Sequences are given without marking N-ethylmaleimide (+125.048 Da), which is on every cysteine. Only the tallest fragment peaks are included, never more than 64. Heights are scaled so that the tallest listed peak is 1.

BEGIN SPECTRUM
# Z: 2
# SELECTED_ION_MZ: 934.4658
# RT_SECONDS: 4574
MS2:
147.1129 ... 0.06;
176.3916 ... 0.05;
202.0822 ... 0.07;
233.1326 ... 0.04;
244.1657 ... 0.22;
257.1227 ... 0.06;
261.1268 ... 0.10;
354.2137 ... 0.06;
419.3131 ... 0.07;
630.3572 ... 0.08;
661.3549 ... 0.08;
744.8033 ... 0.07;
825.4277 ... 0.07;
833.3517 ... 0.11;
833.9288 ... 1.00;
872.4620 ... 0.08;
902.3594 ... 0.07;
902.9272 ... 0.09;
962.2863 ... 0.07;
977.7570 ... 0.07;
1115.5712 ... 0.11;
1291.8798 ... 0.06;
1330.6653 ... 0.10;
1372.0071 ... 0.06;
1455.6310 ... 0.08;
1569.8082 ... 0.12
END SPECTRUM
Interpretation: SNPPAASGAGSVGANPTASVR
Confidence in the match: fairly confident
Modifications: none; Calculated monoisotopic mass: 1866.9184 Da; Share of listed intensity explained: 53%; Taxon: Drosophila melanogaster; Neutral mass: 1866.917 Da
Ions assigned:
ion	m/z
y(19)²⁺	833.9288
y(18)	1569.8082
y(12)	1115.5712
y(15)	1330.6653
y(9)	872.4620
y(6)	630.3572
b(2)	202.0822
y(19)-NH3²⁺	825.4277

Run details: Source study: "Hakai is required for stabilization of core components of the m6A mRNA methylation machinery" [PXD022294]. Biological source: Drosophila melanogaster. Sample details: strain: S2R+; material: cells; genotype: control knockdown (lacZ dsRNA). Proteins were proteolysed with trypsin. The spectra come from Q Exactive Plus, and fragmentation was by HCD.